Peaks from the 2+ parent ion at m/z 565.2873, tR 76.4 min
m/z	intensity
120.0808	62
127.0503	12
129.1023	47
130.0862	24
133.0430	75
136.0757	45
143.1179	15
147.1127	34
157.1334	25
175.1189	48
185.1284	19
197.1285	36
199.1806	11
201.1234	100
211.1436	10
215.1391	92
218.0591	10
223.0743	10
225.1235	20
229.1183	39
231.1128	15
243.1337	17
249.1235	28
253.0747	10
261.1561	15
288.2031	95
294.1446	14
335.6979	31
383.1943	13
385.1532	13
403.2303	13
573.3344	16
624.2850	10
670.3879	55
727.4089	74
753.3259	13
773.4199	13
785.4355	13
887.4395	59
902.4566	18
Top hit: EIC[Carbamidomethyl]GPGIDIR (prob. 99%)
Modified residues: carbamidomethylation on C3
Intensity explained: 61%
Measured neutral mass: 1128.560 Da
Specificity: one end was not made by the enzyme
Order not shown by the fragments: E1-I2, G6-I7
Peaks accounted for: immonium C(cam) = 133.04; y1 = 175.12; int. ID-CO = 201.12; a2 = 215.14; int. C[Carbamidomethyl]G = 218.06; b2-H2O = 225.12; int. ID = 229.12; b2 = 243.13; y2 = 288.20; y6^2+ = 335.70; int. PGID = 383.19; b3-H2O = 385.15; y3 = 403.23; y5 = 573.33; y6 = 670.39; y7 = 727.41; y8 = 887.44

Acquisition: The sample derives from Homo sapiens. The study asks how acute myeloid leukemia cells become resistant to venetoclax and gilteritinib, with RAS pathway stimulation as the suspected cause. Kinome profiling by multiplexed kinase inhibitor bead enrichment compared MOLM-14 cells with wild type or G12C-mutant NRAS, either treatment-naive or venetoclax resistant. Sample conditions: strain: MOLM-14; material: cells; genotype: NRAS G12C; extract: multiplexed kinase inhibitor bead enrichment. Proteins were proteolysed with trypsin. Measured on Q Exactive HF (HCD).